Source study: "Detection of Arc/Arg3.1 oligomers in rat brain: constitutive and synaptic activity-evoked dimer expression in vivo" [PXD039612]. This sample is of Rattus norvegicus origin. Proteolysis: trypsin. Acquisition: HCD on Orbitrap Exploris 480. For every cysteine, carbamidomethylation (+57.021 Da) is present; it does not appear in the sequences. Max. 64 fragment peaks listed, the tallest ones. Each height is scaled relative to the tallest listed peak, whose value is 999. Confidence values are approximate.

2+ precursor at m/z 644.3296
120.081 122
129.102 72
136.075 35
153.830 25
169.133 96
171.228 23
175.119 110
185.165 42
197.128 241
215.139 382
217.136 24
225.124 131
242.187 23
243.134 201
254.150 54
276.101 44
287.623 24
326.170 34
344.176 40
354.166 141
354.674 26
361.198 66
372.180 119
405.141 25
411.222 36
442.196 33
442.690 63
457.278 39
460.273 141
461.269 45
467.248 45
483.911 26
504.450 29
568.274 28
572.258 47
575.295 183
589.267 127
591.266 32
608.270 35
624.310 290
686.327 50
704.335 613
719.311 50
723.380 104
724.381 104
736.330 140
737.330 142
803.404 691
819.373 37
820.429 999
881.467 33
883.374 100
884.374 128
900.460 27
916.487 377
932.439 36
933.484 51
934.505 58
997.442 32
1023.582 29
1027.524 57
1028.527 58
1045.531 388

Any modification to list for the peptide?
No, none to report.

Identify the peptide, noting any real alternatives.
ELELVEDVWR - 0.90

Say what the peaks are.
- 175.119: y1
- 215.139: a2
- 225.124: b2-H2O
- 243.134: b2
- 354.166: b3-H2O
- 361.198: y2
- 372.180: b3
- 467.248: b4-H2O
- 575.295: y4
- 686.327: y5-H2O
- 704.335: y5
- 803.404: y6
- 916.487: y7
- 1027.524: y8-H2O
- 1028.527: y8-H2O isotope
- 1045.531: y8
Probably mixed in: LAM(ox)QEFM(ox)ILPVGASSFR, 3+, precursor 643.66. Ions: b5 589.267, y6 624.310, y7 723.380, b6 736.330, y8 820.429, b7 883.374